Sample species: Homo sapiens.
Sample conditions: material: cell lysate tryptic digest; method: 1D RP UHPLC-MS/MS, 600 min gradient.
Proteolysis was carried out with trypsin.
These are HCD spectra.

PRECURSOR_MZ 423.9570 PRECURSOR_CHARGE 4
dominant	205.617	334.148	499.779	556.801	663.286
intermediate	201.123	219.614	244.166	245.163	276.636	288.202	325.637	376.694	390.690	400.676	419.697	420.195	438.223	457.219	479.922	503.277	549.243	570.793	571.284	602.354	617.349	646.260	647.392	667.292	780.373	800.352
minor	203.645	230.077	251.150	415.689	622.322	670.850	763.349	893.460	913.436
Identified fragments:
| m/z | ion |
|---|---|
| 334.15 | b5(2+) |
| 663.29 | y5 |
| 420.20 | y3 |
| 549.24 | y4 |
| 438.22 | b3 |
| 800.35 | y6 |
| 400.68 | y6(2+) |
| 276.64 | b4(2+) |
| 390.69 | b6(2+) |
| 571.28 | y9(2+) |
| 667.29 | b5 |
| 780.37 | b6 |
| 219.61 | b3(2+) |
| 457.22 | y7(2+) |
| 646.26 | y5-NH3 |
| 419.70 | precursor-NH3(4+) |
| 325.64 | b5-NH3(2+) |
| 763.35 | b6-NH3 |
| 893.46 | b7 |
| 913.44 | y7 |
| 251.15 | internal-IH |
| 230.08 | internal-ND |
Possible peptides:
- (+43.01)-RTHNDIIHNENMR: near certain
PTMs: carbamylation on the N-terminus
Elemental formula: C67H109N27O23S
Error: +4.6 ppm
Bond coverage: 8 of 12
Protein match: Ezrin (EZR, P15311)
Location: 547-559
Taxon: Homo sapiens
Neutral mass: 1691.799 Da
Order taken from the database: R1-H3, N11-R13